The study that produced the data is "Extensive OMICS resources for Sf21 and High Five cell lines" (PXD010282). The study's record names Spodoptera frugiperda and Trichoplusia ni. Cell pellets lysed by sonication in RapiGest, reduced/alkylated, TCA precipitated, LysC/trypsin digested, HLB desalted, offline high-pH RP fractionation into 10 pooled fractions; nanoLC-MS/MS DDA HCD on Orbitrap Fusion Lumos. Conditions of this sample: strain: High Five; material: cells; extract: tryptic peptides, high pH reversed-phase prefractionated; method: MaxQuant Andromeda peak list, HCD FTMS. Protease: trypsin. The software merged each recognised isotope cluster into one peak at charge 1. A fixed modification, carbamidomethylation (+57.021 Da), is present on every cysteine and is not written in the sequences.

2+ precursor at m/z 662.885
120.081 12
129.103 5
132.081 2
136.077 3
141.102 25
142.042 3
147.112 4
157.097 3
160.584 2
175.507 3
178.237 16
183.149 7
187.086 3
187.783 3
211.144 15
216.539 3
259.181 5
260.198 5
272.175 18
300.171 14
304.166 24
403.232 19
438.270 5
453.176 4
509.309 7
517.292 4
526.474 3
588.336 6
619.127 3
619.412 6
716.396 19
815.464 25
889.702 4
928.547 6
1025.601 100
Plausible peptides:
#1 IWPLVQAIEQK	0.99
Molecular formula: C63H101N15O16
Backbone bonds with an ion: 6 of 10
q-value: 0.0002
Protein match: Uncharacterized protein LOC113494126 isoform X1 (LOC113494126, A0A7E5VIJ3)
Protein's organism: Trichoplusia ni
Order taken from the database: I1-W2, A7-Q10
What each peak is: 129.103 y1-H2O, 147.112 y1, 183.149 PL-CO internal, 211.144 PL internal, 272.175 a2, 300.171 b2, 438.270 PLVQ internal, 509.309 PLVQA internal, 588.336 y5, 716.396 y6, 815.464 y7, 928.547 y8, 1025.601 y9